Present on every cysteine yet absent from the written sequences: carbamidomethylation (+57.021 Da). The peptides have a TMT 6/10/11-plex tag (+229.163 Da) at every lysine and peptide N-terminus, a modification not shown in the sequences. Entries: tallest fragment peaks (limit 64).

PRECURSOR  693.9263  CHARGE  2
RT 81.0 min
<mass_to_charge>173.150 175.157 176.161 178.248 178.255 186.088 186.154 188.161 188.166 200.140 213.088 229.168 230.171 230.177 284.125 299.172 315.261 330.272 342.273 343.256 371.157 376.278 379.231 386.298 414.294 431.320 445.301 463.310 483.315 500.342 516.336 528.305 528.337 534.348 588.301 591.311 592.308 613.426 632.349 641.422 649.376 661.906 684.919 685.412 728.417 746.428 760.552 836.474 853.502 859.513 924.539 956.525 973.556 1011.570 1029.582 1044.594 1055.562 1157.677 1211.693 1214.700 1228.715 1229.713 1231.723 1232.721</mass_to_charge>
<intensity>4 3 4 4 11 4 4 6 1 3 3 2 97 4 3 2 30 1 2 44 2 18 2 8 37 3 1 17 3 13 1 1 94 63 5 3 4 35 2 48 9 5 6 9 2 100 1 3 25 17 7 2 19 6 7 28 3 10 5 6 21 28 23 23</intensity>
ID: LANLPDASK [99%]
Molecular formula: C56[13C]8H109N13[15N]2O18; Precursor error: +6.9 ppm; Matched intensity: 79%; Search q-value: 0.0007; Precursor neutral mass: 1385.838 Da; Residues whose order the peaks leave open: none
Annotated peaks:
746.43: y5
230.17: cleaved tag
528.34: b3
534.35: y3
641.42: b4
343.26: b1
414.29: b2
613.43: a4
315.26: a1
1044.59: y8
853.50: b6
973.56: y7
376.28: y1
463.31: y2
859.51: y6
500.34: a3
685.41: precursor-NH3^2
649.38: y4
386.30: a2
924.54: b7
1011.57: b8
684.92: precursor-H2O^2
186.09: internal AN
284.13: internal PDA
213.09: internal PD
836.47: b6-NH3
728.42: y5-H2O
299.17: internal ANL
632.35: y4-NH3
956.53: y7-NH3
371.16: internal PDAS
516.34: y3-H2O
445.30: y2-H2O

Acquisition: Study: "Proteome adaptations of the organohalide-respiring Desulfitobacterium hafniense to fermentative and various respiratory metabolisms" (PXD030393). The material is from Desulfitobacterium hafniense DCB-2. The sample: strain: DCB-2; material: cells; extract: OFF-Gel peptide fraction; fraction: 08. Proteins were digested with trypsin. Instrument used: Orbitrap Fusion Lumos. Fragmentation used: HCD.